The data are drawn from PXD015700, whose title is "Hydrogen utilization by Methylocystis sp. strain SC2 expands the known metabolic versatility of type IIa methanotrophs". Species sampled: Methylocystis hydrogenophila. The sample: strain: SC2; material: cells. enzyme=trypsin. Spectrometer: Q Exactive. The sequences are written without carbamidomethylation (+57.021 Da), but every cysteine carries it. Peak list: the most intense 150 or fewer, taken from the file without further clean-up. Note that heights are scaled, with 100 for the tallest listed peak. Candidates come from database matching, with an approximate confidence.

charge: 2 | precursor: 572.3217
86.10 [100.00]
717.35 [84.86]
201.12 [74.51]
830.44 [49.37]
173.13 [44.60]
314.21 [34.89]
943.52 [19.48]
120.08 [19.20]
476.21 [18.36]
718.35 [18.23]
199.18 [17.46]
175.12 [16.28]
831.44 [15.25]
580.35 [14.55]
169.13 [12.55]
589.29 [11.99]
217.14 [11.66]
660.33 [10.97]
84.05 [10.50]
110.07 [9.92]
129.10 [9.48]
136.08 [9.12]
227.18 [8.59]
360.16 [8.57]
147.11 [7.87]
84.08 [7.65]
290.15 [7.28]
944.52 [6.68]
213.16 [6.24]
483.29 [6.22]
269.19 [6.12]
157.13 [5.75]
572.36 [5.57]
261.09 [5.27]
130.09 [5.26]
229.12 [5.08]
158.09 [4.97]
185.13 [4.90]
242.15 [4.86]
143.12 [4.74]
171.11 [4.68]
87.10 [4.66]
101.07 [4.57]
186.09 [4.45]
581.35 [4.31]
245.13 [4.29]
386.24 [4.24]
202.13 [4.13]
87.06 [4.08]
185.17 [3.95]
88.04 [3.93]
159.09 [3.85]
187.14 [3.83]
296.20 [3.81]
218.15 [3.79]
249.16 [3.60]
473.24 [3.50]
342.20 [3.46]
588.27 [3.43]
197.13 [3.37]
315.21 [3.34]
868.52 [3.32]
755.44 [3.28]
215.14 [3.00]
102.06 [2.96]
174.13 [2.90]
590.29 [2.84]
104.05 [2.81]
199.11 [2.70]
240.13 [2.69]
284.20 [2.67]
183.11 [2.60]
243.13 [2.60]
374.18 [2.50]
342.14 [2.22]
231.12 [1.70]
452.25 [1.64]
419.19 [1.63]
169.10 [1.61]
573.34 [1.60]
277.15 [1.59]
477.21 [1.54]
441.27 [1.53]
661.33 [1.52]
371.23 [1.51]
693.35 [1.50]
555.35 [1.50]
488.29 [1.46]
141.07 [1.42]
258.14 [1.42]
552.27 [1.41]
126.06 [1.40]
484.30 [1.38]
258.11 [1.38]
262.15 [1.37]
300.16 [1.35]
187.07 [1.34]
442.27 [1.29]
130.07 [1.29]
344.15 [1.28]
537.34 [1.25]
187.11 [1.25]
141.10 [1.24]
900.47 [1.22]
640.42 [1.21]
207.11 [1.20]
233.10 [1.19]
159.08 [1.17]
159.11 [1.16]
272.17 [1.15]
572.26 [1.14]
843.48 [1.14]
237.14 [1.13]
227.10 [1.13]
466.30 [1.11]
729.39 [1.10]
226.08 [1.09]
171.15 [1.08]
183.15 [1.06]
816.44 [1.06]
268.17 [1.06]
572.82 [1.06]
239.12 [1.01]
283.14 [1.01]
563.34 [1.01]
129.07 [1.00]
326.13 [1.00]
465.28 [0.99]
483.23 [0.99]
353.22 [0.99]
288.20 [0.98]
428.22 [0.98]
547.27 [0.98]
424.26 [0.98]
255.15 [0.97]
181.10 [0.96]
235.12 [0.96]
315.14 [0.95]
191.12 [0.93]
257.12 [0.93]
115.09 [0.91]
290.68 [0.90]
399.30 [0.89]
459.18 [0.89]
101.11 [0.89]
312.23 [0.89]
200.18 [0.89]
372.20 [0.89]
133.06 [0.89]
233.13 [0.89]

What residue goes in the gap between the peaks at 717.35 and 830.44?
A difference of 113.09 is observed; it matches leucine or isoleucine (L/I), residue mass 113.08.

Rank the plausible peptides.
SLLLGALGEDR
ID confidence: 0.99

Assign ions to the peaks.
E-H2O immonium (84.05) | L/I immonium (86.10) | L/I immonium isotope (87.10) | D immonium (88.04) | int(GA-CO) (101.07) | E immonium (102.06) | int(GA) (129.07) | int(LG-CO) (143.12) | int(AL-CO) (157.13) | y1-NH3 (158.09) | int(GE-CO) (159.08) | int(LG) (171.11) | a2 (173.13) | a2 isotope (174.13) | y1 (175.12) | b2-H2O (183.11) | int(AL) (185.13) | int(GE) (187.07) | int(LL-CO) (199.18) | int(LL-CO) isotope (200.18) | b2 (201.12) | b2 isotope (202.13) | int(LL) (227.18) | int(LGA) (242.15) | int(LLG) (284.20) | y2 (290.15) | b3-H2O (296.20) | int(LGE) (300.16) | b3 (314.21) | b3 isotope (315.21) | y3 (419.19) | y4-NH3 (459.18) | b5-H2O (466.30) | y4 (476.21) | y4 isotope (477.21) | b6-H2O (537.34) | b6 (555.35) | y5 (589.29) | y5 isotope (590.29) | y6 (660.33) | y6 isotope (661.33) | y7 (717.35) | y7 isotope (718.35) | y8 (830.44) | y8 isotope (831.44) | y9 (943.52) | y9 isotope (944.52)

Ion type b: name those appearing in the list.
b2, b3 and b6.